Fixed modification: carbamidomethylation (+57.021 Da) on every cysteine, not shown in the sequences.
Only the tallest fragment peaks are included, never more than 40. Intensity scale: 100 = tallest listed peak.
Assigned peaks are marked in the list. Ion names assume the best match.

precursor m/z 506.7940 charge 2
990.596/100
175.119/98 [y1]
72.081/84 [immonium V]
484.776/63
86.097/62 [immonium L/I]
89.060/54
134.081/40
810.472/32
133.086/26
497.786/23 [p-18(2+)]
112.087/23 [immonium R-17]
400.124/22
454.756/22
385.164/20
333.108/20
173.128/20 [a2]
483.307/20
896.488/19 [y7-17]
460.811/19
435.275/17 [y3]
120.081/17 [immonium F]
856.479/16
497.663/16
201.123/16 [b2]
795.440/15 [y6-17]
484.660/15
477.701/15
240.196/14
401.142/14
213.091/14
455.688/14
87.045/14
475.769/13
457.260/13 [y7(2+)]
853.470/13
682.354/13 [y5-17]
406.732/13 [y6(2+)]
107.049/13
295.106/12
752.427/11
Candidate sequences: {"VTILELFR, carrying a sodium ion in place of a proton (+21.982 Da) at an undetermined site": "90%"}

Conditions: The sample was digested using trypsin. Fragmentation by HCD; spectra measured on Q Exactive HF.